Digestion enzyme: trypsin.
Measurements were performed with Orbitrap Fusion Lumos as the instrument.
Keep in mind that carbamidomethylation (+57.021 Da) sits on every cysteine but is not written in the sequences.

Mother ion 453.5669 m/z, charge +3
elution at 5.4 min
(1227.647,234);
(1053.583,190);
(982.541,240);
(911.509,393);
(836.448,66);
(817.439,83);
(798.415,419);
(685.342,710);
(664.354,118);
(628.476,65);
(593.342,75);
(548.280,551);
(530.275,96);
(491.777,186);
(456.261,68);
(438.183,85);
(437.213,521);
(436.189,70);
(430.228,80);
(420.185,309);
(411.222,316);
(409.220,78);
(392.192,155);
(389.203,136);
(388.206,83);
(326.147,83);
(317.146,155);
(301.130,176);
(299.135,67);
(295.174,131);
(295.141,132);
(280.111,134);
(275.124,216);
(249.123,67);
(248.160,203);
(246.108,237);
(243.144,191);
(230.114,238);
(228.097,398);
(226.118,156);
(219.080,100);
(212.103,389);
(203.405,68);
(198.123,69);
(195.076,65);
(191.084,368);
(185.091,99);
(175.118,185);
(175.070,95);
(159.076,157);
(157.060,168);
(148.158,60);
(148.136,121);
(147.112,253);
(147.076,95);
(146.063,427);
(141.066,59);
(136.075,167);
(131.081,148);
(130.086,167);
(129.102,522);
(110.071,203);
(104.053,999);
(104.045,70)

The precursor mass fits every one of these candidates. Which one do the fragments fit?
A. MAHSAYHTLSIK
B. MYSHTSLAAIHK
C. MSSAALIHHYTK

C, which is MSSAALIHHYTK. Matched b and y ions per candidate: 2 for A, 2 for B and 12 for C.

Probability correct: 99%
Fragment assignments:
104.053	Imm-M
685.342	y5
548.280	y4
129.102	y1-H2O
228.097	int. SSA-H2O
911.509	y7
212.103	int. SAA-H2O
191.084	a2
411.222	y3
147.112	y1
982.541	y8
230.114	int. SAA
246.108	int. SSA
1227.647	y11
275.124	int. HH
110.071	Imm-H
248.160	y2
1053.583	y9
491.777	y8 2+
301.130	int. HY
157.060	int. SS-H2O
130.086	y1-NH3
136.075	Imm-Y
159.076	int. SA
317.146	int. SSAA
131.081	int. SA-CO
219.080	b2
530.275	y4-H2O
175.070	int. SS
147.076	int. SS-CO
388.206	int. IHH
456.261	y7 2+
141.066	int. SA-H2O